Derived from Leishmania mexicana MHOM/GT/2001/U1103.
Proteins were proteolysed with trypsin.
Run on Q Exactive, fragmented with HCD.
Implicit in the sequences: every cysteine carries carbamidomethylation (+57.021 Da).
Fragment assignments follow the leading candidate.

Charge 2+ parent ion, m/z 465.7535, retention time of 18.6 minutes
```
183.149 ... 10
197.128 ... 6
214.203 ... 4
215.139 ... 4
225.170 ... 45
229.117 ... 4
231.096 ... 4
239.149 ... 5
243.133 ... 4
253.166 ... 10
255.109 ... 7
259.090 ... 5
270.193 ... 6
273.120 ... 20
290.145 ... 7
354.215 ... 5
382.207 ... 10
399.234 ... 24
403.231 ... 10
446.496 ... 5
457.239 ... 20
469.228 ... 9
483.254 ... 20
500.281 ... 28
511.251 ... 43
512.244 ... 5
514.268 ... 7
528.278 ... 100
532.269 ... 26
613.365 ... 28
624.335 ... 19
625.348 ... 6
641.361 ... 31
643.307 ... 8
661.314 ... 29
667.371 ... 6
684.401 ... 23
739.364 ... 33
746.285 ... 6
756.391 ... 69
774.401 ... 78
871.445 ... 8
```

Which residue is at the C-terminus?
Residue: arginine (R).

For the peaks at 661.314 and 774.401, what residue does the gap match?
The residue matching the gap of 113.087 is leucine or isoleucine (L/I), residue mass 113.084.

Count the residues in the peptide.
7 residues long.

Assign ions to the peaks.
y2 290.145
y3 403.231
y4 532.269
y5 661.314
y6 774.401
b2 270.193
b3 399.234
b4 528.278
b5 641.361
b6 756.391
y2-NH3 273.120
y4-H2O 514.268
y5-H2O 643.307
b2-NH3 253.166
b3-NH3 382.207
b4-NH3 511.251
b5-NH3 624.335
b6-NH3 739.364
a4 500.281
a5 613.365
precursor-NH3++ 457.239
internal-LE-CO 215.139
internal-ID 229.117
internal-EE-CO 231.096
internal-LE 243.133
internal-EE 259.090

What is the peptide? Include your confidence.
RLEEIDR
Est. probability: 0.99